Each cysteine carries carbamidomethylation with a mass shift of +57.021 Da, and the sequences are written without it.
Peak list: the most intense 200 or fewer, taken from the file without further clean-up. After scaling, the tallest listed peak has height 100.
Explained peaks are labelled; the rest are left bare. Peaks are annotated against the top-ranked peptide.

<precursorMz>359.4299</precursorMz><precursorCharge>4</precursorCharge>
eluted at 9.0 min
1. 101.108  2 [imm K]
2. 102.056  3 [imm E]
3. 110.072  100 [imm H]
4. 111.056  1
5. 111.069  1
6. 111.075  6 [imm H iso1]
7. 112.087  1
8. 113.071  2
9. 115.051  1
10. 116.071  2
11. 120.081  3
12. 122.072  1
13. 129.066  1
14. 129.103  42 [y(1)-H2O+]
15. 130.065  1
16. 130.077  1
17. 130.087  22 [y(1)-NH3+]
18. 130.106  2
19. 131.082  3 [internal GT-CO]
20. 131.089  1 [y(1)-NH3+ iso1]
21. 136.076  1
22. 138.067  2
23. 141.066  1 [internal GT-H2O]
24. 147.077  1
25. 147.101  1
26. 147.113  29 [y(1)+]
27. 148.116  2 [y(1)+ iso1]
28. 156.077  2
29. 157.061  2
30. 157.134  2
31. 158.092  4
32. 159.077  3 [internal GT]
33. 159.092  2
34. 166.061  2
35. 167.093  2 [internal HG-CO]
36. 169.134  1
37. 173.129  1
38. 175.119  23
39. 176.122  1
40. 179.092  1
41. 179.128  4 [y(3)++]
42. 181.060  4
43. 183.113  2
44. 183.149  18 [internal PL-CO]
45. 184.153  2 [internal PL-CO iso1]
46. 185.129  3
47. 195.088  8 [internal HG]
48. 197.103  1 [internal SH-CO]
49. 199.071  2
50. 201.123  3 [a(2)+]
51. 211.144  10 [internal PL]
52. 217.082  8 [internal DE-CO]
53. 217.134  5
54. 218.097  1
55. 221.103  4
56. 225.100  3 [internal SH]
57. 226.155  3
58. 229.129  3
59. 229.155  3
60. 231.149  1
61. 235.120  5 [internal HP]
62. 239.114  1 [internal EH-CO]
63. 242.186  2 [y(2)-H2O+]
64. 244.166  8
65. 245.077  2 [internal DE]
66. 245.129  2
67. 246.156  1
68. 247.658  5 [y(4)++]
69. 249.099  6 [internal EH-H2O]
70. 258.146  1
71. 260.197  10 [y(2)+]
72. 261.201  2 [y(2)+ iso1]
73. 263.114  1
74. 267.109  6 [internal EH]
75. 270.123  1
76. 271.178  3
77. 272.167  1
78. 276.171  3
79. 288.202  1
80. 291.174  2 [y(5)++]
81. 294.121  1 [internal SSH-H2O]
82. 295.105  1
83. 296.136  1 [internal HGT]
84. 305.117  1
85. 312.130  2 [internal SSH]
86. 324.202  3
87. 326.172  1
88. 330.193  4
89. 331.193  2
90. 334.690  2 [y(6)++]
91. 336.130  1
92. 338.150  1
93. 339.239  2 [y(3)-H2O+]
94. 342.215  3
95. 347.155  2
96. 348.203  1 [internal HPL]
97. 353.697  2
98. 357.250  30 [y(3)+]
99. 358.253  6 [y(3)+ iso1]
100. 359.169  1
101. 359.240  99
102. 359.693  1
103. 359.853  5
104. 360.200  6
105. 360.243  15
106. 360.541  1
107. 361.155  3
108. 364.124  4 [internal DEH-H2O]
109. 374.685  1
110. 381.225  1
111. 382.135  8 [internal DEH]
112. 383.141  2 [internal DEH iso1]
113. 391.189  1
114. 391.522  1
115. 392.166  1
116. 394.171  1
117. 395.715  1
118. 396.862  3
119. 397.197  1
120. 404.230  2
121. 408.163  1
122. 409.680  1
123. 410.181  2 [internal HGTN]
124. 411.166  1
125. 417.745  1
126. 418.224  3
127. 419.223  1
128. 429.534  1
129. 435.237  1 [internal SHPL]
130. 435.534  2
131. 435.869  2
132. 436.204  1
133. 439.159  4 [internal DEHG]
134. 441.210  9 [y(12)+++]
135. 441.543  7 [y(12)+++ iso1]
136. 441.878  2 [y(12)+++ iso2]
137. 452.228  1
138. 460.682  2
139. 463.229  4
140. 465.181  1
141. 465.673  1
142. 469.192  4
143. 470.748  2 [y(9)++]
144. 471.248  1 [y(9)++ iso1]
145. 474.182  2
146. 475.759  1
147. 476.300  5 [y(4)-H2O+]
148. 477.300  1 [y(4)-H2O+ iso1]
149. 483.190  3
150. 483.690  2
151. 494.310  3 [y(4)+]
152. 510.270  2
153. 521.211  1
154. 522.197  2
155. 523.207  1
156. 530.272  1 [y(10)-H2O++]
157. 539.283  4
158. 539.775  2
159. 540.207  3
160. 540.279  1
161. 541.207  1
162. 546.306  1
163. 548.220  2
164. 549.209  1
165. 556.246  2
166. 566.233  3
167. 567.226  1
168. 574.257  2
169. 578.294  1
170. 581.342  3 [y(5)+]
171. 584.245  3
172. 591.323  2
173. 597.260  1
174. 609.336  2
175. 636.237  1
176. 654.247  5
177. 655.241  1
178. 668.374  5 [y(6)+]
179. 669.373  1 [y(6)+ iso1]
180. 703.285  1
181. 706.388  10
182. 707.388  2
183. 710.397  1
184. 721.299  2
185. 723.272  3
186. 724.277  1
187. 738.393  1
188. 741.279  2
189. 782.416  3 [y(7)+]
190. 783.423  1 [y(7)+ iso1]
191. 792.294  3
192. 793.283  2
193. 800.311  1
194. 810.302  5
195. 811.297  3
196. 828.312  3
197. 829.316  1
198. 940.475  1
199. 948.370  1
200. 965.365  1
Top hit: IDEHGTNSSHPLK, 99%
Mods: none | Theoretical neutral mass: 1433.6899 Da | Precursor error: +0.4 ppm | Intensity explained: 51% | Neutral mass: 1433.690 Da

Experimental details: Cleavage enzyme: trypsin. Fragmentation by HCD.